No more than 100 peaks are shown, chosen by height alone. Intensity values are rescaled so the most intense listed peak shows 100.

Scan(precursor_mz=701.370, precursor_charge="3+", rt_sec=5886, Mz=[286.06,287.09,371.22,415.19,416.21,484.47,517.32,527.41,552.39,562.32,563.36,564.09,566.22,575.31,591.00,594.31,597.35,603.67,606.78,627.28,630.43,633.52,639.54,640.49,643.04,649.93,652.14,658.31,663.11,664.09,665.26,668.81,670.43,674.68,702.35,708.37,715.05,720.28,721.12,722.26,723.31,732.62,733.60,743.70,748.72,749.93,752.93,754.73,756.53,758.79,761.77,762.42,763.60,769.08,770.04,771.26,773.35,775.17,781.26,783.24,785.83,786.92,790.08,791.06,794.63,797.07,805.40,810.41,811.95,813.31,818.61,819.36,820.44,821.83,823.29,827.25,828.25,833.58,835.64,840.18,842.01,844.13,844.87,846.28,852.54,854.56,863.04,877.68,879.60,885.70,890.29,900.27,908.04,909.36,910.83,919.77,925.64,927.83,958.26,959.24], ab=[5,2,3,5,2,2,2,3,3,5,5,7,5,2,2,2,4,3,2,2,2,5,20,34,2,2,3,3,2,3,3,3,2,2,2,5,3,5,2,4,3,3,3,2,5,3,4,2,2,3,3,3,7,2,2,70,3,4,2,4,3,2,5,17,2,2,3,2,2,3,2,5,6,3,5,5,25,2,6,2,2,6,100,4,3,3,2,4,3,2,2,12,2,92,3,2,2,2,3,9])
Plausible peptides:
* DAVEFC(+57.02)TPELSQKLIPVR | very high, 99%
PTMs: carbamidomethylation on C6 | Molecular formula: C93H152N24O29S | Theoretical neutral mass: 2101.0878 Da | Matched intensity: 54% | Measured neutral mass: 2101.088 Da
Peak labels:
b3 286.06
y3 371.22
b4 415.19
b5 562.32
y5 597.35
y16+++ 639.54
y11++ 640.49
b6 722.26
y13++ 771.26
b7 823.29
y14++ 844.87
y15-H2O++ or y15-NH3++ 900.27
y15++ 909.36

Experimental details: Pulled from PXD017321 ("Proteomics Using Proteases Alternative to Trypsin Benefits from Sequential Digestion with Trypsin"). Derived from Schizosaccharomyces pombe OY26. Sample conditions: strain: oy26; material: whole cell lysate; extract: in-gel digest with AspN. Cleavage enzyme: Asp-N. Instrument = LTQ Orbitrap Elite; fragmentation = CID. Fragment tolerance: 0.5 m/z.